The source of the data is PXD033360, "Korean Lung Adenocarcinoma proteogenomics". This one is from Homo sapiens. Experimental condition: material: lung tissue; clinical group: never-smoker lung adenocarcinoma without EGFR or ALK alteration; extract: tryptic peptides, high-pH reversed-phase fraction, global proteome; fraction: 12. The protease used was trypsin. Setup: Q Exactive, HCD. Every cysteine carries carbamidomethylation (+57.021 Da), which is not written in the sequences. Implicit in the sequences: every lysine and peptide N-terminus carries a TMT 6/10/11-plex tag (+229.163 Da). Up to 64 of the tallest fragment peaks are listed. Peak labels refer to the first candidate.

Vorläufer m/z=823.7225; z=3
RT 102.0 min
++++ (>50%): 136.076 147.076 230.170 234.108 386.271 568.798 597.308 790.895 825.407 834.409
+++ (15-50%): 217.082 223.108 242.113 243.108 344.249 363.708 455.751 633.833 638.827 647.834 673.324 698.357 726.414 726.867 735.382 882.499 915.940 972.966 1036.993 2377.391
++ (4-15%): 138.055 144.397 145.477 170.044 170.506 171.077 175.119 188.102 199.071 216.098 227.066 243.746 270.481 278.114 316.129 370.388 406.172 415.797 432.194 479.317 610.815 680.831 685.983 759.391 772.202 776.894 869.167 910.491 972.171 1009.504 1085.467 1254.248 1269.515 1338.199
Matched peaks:
136.076  immonium Y
790.895  b14++
234.108  y2
147.076  y1
568.798  b9++
834.409  b15++
597.308  b10++
825.407  b15-H2O++
230.170  whole tag
386.271  b1
647.834  b11++
455.751  b7++
972.966  b17++
217.082  y2-NH3
726.414  b5
638.827  b11-H2O++
698.357  b12++
243.108  internal NQ
363.708  b5++
915.940  b16++
882.499  a7
1036.993  b18++
726.867  b13++
910.491  b7
278.114  internal YN
406.172  internal YNQ
216.098  y2-H2O
Call: RPGGEPSPEGTTGQSYNQYSQ
Est. probability: 0.99
PTMs: only the fixed ones
Calculated mass: 2468.1407 Da
Explained intensity: 69%
Protein match: Fibronectin (FN1, P02751)
Residues: 2426-2446
Neutral mass: 2468.146 Da
Peptide ends: one end was not made by the enzyme